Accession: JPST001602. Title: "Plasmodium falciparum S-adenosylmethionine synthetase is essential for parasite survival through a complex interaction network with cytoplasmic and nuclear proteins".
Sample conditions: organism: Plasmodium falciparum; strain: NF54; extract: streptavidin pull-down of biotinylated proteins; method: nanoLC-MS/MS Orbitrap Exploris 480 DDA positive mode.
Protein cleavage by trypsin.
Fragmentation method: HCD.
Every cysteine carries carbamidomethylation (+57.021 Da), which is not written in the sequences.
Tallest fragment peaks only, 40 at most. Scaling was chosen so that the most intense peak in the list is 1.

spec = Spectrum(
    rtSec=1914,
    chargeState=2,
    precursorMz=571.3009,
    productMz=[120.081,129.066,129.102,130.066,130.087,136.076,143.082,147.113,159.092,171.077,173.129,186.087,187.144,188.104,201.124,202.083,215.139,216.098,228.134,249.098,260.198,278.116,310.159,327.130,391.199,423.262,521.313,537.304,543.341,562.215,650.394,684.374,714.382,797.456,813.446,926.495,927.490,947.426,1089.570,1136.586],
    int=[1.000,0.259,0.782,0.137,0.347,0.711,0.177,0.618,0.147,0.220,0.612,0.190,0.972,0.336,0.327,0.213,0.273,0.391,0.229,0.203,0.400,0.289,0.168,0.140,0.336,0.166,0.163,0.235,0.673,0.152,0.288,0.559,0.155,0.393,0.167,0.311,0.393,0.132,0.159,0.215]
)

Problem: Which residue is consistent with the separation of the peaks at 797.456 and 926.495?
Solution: The gap equals 129.039 and corresponds to glutamate (E), which has a residue mass of 129.043.

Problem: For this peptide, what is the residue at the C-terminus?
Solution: Lysine, K.

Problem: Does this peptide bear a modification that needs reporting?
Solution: No, none.

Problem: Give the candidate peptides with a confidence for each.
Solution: NTEIYNFLK
Confidence in the match: 99%

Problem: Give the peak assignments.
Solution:
120.081  imm(F)
129.102  y1-H2O
136.076  imm(Y)
147.113  y1
684.374  y5
260.198  y2
797.456  y6
216.098  b2
130.087  y1-NH3
391.199  internal IYN
188.104  a2
926.495  y7
521.313  y4
327.130  b3-H2O

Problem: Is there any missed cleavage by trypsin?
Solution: None present.

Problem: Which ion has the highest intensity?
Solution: m/z 120.081 corresponds to imm(F), i.e. the immonium ion of phenylalanine.